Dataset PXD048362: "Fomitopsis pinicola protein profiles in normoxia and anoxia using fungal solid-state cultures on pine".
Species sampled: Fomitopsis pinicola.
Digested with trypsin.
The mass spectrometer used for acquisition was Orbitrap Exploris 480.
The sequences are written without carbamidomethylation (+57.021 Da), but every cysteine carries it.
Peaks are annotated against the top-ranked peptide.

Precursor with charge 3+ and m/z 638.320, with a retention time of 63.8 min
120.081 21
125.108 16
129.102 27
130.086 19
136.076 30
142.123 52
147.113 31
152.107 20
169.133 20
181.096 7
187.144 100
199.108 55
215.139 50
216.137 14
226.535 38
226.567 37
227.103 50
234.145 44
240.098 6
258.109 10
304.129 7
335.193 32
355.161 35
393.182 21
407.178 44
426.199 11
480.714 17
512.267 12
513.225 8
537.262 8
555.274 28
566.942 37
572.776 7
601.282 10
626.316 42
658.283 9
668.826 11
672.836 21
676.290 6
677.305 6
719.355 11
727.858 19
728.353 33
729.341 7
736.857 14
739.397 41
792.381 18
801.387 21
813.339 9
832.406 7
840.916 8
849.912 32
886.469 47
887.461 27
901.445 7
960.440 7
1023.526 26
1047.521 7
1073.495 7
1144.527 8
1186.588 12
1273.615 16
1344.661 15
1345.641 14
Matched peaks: y1 (147.113), y2 (234.145), y3 (335.193), y5 (555.274), y6 (626.316), y7 (739.397), y8 (886.469), y9 (1023.526), y9++ (512.267), y10 (1186.588), y11 (1273.615), y12 (1344.661), y12++ (672.836), y13++ (736.857), y14++ (801.387), y15++ (849.912), y15+++ (566.942), b2 (215.139), y1-H2O (129.102), y1-NH3 (130.086), y2-H2O (216.137), y5-H2O (537.262), y13-H2O++ (727.858), y13-NH3++ (728.353), y14-H2O++ (792.381), a2 (187.144), int(TP-H2O) (181.096), int(TP) (199.108), int(PE) (227.103), int(EQ-H2O) (240.098), int(EQ) (258.109), int(PEQ) (355.161), int(PEQA) (426.199), int(PEQASY) (676.290), imm. F (120.081), imm. Y (136.076)
Putative IDs:
1) LTPEQASYHFLAGYTSK - 0.99
Chemical formula: C88H129N21O27; Monoisotopic mass: 1911.9367 Da; Matched intensity: 69%; Cleavages seen: 14 of 16; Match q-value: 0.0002; From protein: Phosphoenolpyruvate carboxykinase (ATP) (FOMPIDRAFT_1117902, S8EDA9)